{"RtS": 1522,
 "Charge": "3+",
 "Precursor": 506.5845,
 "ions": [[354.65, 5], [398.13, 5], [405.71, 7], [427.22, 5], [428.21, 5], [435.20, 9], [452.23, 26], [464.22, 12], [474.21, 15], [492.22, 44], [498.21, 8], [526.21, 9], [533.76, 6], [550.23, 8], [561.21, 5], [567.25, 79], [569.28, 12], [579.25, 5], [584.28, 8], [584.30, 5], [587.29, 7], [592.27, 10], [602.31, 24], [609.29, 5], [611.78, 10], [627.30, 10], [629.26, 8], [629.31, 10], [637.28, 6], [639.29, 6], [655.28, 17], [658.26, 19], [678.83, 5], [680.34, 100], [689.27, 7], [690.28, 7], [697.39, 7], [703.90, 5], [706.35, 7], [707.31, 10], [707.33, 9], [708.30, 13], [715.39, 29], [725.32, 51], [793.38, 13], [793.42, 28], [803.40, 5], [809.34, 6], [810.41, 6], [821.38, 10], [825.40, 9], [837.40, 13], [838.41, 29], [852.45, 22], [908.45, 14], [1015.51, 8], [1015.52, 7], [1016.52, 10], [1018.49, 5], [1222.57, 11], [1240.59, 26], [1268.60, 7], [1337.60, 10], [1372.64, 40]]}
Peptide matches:
1. HKDTQDLLDNYR (prob. 0.50)
2. HKDTQDILDNYR (prob. 0.50)
The I/L forms fit the peaks equally well.
Measured neutral mass: 1516.732 Da
Assigned peaks (best match): y3 (452.23), y4 (567.25), y5 (680.34), y6 (793.42), y7 (908.45), y9++ (569.28), b6 (725.32), b7 (838.41), b9++ (533.76), y3-NH3 (435.20), y4-NH3 (550.23), y8-H2O (1018.49), b4-H2O (464.22), b6-H2O (707.31), b6-NH3 (708.30), b6-NH3++ (354.65), b7-NH3 (821.38), a7 (810.41)

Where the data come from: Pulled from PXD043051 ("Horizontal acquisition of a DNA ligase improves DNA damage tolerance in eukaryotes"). Sampled organism(s): Adineta vaga. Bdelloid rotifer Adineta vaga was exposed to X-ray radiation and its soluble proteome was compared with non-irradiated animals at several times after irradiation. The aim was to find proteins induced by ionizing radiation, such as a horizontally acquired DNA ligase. The sample: material: whole animal soluble protein extract. Protease for the digest: trypsin. For these measurements the instrument was timsTOF Pro.